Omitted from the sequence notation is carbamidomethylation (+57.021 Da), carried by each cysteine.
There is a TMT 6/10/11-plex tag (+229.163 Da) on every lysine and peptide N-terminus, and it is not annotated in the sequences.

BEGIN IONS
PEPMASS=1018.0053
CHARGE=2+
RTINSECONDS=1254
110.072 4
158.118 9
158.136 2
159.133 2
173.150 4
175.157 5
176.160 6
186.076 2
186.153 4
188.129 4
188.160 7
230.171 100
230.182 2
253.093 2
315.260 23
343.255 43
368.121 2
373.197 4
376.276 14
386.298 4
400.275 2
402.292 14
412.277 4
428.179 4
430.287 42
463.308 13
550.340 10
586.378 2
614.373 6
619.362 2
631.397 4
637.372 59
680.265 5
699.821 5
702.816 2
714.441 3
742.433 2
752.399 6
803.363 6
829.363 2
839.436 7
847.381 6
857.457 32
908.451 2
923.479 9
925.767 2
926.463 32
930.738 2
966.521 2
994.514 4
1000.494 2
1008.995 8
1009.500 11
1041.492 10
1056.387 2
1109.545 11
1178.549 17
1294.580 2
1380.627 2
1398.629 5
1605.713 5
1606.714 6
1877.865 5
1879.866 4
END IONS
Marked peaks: 376.276 = y_1 +K | 463.308 = y_2 +S | 550.340 = y_3 +S | 637.372 = y_4 +S | 752.399 = y_5 +D | 839.436 = y_6 +S | 926.463 = y_7 +S | 1041.492 = y_8 +D | 1178.549 = y_9 +H | 1605.713 = y_13 | 803.363 = y_13^2 | 343.255 = b_1 +L | 430.287 = b_2 +S | 614.373 = b_4 +PS | 742.433 = b_5 +Q | 857.457 = b_6 +D | 994.514 = b_7 +H | 1109.545 = b_8 +D | 1398.629 = b_11 +SSD | 699.821 = b_11^2 | 619.362 = y_4-H2O | 908.451 = y_7-H2O | 412.277 = b_2-H2O | 1380.627 = b_11-H2O | 315.260 = a_1 | 402.292 = a_2 | 586.378 = a_4 | 966.521 = a_7 | 1008.995 = prec-H2O^2 | 253.093 = internal-DH | 368.121 = internal-DHD | 428.179 = internal-PSQD | 680.265 = internal-PSQDHD | 110.072 = H immonium | 230.171 = cleaved tag | 1009.500 = prec-H2O^2 isotope | 1606.714 = y_13 isotope
Interpretation: LSPSQDHDSSDSSSK
Match confidence: very high
Could also be: none in contention
Modifications: only the fixed ones
Bond coverage: 13 of 14
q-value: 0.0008
From protein: Striated muscle-specific serine/threonine-protein kinase (Speg, Q62407)
Precursor neutral mass: 2033.996 Da

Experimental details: The biological material was derived from Mus musculus. Sample details: strain: C57BL/6 background; material: tibialis anterior muscle; health: mixed: healthy and Duchenne muscular dystrophy models; time: 16 weeks of age; multiplexed genotypes: wild type, mdx, mdx52 (3 mice each); fraction: IEF fraction 36. Proteolytic enzyme: trypsin. Fragment spectra were generated by HCD and measured on Q Exactive.